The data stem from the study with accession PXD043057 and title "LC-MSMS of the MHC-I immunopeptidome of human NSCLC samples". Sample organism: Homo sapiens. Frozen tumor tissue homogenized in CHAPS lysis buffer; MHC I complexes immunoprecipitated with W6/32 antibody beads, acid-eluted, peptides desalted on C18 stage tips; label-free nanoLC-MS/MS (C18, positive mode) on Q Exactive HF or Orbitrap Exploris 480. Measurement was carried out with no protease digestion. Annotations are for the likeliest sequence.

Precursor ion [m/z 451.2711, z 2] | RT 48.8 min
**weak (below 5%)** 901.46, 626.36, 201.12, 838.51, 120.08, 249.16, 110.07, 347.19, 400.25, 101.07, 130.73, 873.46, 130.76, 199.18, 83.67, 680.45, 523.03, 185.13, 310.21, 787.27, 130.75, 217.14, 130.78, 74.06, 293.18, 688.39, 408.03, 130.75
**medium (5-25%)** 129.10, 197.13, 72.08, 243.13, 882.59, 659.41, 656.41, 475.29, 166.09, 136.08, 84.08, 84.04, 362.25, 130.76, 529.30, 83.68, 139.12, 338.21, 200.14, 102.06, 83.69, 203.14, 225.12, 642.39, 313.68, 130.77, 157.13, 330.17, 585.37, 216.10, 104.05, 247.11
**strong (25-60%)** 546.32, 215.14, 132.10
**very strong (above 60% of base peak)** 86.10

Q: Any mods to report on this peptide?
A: No reportable modification.

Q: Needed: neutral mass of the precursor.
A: Mass (neutral) 900.528 Da, computed as (m/z − 1.00728) × 2.

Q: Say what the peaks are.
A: {"immonium E-H2O": 84.04, "immonium K-NH3": 84.08, "immonium L/I": 86.10, "immonium Q": 101.07, "a1": 102.06, "y1": 132.10, "IA-CO internal": 157.13, "IA internal": 185.13, "AK internal": 200.14, "a2": 215.14, "SQ internal": 216.10, "b2-H2O": 225.12, "b2": 243.13, "y3-NH3": 330.17, "b3-H2O": 338.21, "y3": 347.19, "IAKS internal": 400.25, "y4": 475.29, "y5-NH3": 529.30, "y5": 546.32, "b6": 642.39, "y6": 659.41}

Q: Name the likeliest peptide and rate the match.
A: ELIAKSQL
Chance of being right: 99%

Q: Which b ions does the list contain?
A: b2 and b6.